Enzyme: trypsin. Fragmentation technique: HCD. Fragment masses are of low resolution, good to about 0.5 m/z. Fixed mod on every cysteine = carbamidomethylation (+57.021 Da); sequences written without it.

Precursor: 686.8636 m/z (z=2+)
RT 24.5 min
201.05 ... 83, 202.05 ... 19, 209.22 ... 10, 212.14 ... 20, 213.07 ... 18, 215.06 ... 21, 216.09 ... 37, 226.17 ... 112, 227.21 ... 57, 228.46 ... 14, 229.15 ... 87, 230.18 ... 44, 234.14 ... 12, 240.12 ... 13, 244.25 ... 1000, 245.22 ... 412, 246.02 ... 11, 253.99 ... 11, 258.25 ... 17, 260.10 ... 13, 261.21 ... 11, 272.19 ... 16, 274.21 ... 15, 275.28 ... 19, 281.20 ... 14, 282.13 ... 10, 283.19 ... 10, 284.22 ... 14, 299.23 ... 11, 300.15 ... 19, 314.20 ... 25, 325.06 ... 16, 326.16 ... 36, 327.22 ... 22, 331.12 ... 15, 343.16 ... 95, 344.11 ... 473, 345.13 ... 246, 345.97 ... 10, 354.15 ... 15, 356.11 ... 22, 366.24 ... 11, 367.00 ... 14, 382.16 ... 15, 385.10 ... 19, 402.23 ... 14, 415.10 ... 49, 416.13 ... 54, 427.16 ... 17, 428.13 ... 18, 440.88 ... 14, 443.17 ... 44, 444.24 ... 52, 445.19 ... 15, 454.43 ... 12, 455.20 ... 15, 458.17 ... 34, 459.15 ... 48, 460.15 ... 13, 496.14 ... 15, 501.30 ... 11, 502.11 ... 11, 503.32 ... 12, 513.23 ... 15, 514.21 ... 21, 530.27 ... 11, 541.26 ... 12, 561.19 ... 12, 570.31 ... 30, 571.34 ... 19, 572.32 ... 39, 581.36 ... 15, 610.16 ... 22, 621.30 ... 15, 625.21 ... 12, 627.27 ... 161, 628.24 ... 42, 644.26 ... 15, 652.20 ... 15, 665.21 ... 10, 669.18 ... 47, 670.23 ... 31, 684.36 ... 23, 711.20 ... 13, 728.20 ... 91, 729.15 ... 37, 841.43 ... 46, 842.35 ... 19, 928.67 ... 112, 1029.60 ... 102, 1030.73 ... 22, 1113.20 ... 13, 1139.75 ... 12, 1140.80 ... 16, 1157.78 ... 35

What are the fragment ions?
841.43  y7
928.67  y8 +S
1029.60  y9 +T
1157.78  y10 +Q
216.09  b2 +NT
344.11  b3 +Q
610.16  y5-17
326.16  b3-18
514.21  b5-18
627.27  y5 or b6-18
728.20  y6 or b7-18
842.35  y7 isotope
1030.73  y9 isotope

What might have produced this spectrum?
NTQTSLTPQQVR, firm, 99%

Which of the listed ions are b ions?
b2 and b3.

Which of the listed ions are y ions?
y7, y8, y9 and y10.

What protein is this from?
Putative sigma L-dependent transcriptional regulator YplP (yplP, P54156), residues 281 to 292.